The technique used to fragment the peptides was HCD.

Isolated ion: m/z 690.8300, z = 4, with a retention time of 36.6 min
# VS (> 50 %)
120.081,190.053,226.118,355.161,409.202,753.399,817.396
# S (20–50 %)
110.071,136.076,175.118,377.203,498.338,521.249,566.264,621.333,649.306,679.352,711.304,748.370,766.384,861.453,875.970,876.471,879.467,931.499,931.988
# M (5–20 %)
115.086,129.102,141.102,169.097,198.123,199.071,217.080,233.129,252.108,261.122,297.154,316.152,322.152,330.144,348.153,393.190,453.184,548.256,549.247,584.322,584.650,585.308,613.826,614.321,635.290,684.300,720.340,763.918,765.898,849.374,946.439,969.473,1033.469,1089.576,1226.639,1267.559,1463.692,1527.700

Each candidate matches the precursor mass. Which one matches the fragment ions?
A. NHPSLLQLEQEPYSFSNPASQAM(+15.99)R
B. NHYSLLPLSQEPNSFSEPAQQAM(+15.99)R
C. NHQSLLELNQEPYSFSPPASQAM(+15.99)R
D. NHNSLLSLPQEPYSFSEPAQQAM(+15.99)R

D fits best. Number of matched b and y ions: 5 for A, 12 for B, 5 for C and 18 for D.

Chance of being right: 0.99
Assigned peaks: imm(H) 110.071 | imm(F) 120.081 | imm(Y) 136.076 | internal-PA-CO 141.102 | internal-PA 169.097 | y1 175.118 | internal-PQ-CO 198.123 | internal-SE-H2O 199.071 | internal-SE 217.080 | internal-PQ 226.118 | internal-PY-CO 233.129 | b2 252.108 | internal-PY 261.122 | internal-PAQ 297.154 | y2 322.152 | internal-PYS-H2O 330.144 | internal-PYS 348.153 | internal-PQE 355.161 | y7-CH4SO++ 377.203 | y3 393.190 | y7++ 409.202 | b4 453.184 | y4 521.249 | b5-H2O 548.256 | b5 566.264 | y5-CH4SO 585.308 | y5 649.306 | b6 679.352 | y6 720.340 | b7-H2O 748.370 | y7-CH4SO 753.399 | b7 766.384 | y7 817.396 | b8-H2O 861.453 | b8 879.467 | y8 946.439 | y9-CH4SO 969.473 | y9 1033.469 | y11 1267.559 | y13-CH4SO 1463.692 | y13 1527.700